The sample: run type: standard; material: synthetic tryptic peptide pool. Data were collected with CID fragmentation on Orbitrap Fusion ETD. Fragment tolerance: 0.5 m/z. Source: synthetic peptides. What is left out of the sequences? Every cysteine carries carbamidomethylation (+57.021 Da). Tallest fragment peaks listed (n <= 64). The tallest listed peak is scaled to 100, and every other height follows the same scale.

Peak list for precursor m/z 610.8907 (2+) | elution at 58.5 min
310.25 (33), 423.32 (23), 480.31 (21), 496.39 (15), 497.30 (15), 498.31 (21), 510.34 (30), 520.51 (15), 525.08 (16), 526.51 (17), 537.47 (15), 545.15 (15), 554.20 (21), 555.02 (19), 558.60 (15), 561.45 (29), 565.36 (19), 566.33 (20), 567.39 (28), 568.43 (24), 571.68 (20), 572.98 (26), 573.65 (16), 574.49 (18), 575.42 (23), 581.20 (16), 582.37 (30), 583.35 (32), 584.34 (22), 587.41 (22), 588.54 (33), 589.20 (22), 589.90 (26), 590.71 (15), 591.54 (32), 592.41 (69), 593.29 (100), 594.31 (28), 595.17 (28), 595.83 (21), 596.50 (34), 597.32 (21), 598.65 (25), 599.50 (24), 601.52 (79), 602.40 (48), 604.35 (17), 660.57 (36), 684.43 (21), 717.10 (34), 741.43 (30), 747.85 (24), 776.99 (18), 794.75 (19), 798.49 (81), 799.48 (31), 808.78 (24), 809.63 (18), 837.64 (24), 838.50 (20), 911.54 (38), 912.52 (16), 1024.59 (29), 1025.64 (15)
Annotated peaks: {"y5": 587.41, "y6 +P": 684.43, "y7 +G": 741.43, "y8 +G": 798.49, "y9 +L": 911.54, "y10 +I": 1024.59, "b3 +PVI": 310.25, "b4 +L": 423.32, "b5 +G": 480.31, "precursor-H2O++": 601.52, "y8 isotope": 799.48, "y9 isotope": 912.52, "y10 isotope": 1025.64}
Possible sequences:
* PVILGGPVISLR (confidence 99%)
PTMs: none
Chemical formula: C57H101N15O14
Calculated mass: 1219.7652 Da
Mass error: +1.3 ppm
Explained intensity: 25%
Bond coverage: 6 of 11
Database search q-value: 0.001
Precursor neutral mass: 1219.767 Da
Order not fixed by the main ion series: P1-V2, V8-R12